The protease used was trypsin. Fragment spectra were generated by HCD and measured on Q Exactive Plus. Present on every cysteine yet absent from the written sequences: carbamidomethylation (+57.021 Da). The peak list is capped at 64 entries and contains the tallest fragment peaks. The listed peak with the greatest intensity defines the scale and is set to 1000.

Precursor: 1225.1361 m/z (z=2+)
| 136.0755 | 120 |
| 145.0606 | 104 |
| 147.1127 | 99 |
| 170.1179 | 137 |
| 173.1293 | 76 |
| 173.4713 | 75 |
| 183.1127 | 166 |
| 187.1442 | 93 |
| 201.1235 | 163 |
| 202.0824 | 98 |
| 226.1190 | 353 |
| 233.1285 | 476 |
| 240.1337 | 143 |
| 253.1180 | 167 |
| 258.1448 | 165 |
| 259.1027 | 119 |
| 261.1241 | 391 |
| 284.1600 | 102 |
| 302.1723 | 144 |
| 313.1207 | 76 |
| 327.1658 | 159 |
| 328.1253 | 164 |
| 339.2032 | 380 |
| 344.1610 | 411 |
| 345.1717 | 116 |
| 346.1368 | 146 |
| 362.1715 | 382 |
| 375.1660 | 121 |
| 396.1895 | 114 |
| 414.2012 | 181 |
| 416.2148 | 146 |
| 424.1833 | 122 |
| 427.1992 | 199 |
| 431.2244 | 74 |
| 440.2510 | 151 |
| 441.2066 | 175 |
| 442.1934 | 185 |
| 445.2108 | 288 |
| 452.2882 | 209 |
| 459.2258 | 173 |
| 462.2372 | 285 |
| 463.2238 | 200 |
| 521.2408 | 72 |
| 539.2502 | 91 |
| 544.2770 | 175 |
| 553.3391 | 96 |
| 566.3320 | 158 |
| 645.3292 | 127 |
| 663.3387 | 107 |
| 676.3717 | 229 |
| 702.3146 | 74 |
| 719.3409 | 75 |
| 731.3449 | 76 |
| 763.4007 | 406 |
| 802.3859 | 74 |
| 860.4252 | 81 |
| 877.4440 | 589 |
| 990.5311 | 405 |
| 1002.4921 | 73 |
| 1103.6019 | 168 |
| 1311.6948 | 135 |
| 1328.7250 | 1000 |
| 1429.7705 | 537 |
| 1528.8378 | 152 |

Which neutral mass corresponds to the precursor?
By the relation M = (m/z − 1.00728) × 2, M is 2448.258 Da.

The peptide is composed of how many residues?
21 residues.

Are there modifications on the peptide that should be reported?
Yes, the following: hydroxyisobutyrylation on K18.

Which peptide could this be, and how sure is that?
LSGSNPYTTVTPQIINSK[hydroxyisobutyryl]WEK
Match probability: 90%

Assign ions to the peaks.
136.08 → imm(Y)
145.06 → SG internal
147.11 → y1
173.13 → a2
183.11 → b2-H2O
201.12 → b2
202.08 → SN internal
226.12 → PQ internal
233.13 → PY-CO internal
240.13 → b3-H2O
258.14 → b3
259.10 → GSN internal
261.12 → PY internal
284.16 → SK[hydroxyisobutyryl]-H2O internal
302.17 → SK[hydroxyisobutyryl] internal
327.17 → b4-H2O
339.20 → PQI internal
344.16 → PYT-H2O internal
345.17 → b4
346.14 → SGSN internal
362.17 → PYT internal
375.17 → NPY internal
416.21 → NSK[hydroxyisobutyryl] internal
431.22 → a5
440.25 → TPQI internal
441.21 → b5-H2O
442.19 → b5-NH3
445.21 → y3-NH3
452.29 → PQII internal
459.23 → b5
462.24 → y3
463.22 → PYTT internal
539.25 → b6-NH3
566.33 → PQIIN internal
663.34 → PYTTVT internal
676.37 → y4
702.31 → b7-NH3
719.34 → b7
763.40 → y5
802.39 → b8-H2O
860.43 → y6-NH3
877.44 → y6
990.53 → y7
1002.49 → b10-H2O
1103.60 → y8
1311.69 → y10-NH3
1328.73 → y10
1429.77 → y11
1528.84 → y12

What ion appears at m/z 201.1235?
The signal at m/z 201.1235 is annotated b2: the first 2 residues (LS), charge 1+.